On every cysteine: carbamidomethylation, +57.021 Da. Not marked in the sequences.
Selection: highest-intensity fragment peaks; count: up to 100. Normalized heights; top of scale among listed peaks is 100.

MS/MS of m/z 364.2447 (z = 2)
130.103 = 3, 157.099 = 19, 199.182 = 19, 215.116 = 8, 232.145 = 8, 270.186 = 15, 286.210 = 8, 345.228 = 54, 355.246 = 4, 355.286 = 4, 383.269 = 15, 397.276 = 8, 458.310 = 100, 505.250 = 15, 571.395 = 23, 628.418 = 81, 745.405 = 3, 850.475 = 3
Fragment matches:
232.145	y2+
345.228	y3+
458.310	y4+
571.395	y5+
628.418	y6+
157.099	b2+
270.186	b3+
383.269	b4+
215.116	y2-NH3+
355.246	precursor-H2O++
Peptide matches:
  VGIIIGR (99%)
Modifications: none
Explained intensity: 84%
Backbone bonds with an ion: 5 of 6
Source protein: RNA-binding KH domain-containing protein PEPPER-like (LOC101509016, A0A1S2YPF5)
Order not shown by the fragments: G6-R7

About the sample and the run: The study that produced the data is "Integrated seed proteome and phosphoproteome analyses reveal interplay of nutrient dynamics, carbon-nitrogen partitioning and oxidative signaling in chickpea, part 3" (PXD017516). Sample species: Cicer arietinum. Enzyme: trypsin. Recorded on TripleTOF 6600.